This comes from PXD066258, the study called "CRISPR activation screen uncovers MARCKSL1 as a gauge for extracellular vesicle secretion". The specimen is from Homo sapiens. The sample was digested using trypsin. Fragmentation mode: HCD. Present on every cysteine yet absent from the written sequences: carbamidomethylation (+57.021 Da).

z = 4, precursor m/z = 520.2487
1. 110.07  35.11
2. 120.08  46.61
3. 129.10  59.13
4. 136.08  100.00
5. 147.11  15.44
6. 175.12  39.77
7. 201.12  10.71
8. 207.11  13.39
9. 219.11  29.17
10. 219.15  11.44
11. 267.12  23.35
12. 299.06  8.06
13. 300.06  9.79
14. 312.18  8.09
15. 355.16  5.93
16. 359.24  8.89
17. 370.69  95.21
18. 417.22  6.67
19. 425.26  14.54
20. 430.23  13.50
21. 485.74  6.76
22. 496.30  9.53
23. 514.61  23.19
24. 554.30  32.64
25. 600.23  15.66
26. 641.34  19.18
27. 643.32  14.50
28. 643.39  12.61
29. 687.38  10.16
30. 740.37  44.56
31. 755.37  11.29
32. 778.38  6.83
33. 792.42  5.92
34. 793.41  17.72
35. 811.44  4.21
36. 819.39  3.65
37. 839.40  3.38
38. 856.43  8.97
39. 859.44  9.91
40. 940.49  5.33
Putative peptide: YMEVHEKASFTNSELHR
Estimated probability: 99%
Mods: none; Explained intensity: 43%; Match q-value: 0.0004; Observed mass: 2076.966 Da; Residues whose order the peaks leave open: Y1-V4, H5-F10
Explained peaks:
1. 110.07  35.11 "imm. H"
2. 120.08  46.61 "imm. F"
3. 129.10  59.13 "?"
4. 136.08  100.00 "imm. Y"
5. 147.11  15.44 "?"
6. 175.12  39.77 "y1"
7. 201.12  10.71 "?"
8. 207.11  13.39 "?"
9. 219.11  29.17 "?"
10. 219.15  11.44 "?"
11. 267.12  23.35 "a2"
12. 299.06  8.06 "?"
13. 300.06  9.79 "?"
14. 312.18  8.09 "y2"
15. 355.16  5.93 "?"
16. 359.24  8.89 "?"
17. 370.69  95.21 "?"
18. 417.22  6.67 "?"
19. 425.26  14.54 "y3"
20. 430.23  13.50 "?"
21. 485.74  6.76 "?"
22. 496.30  9.53 "?"
23. 514.61  23.19 "?"
24. 554.30  32.64 "y4"
25. 600.23  15.66 "?"
26. 641.34  19.18 "y5"
27. 643.32  14.50 "?"
28. 643.39  12.61 "?"
29. 687.38  10.16 "?"
30. 740.37  44.56 "?"
31. 755.37  11.29 "y6"
32. 778.38  6.83 "y13²⁺"
33. 792.42  5.92 "?"
34. 793.41  17.72 "?"
35. 811.44  4.21 "?"
36. 819.39  3.65 "?"
37. 839.40  3.38 "y7-NH3"
38. 856.43  8.97 "y7"
39. 859.44  9.91 "?"
40. 940.49  5.33 "?"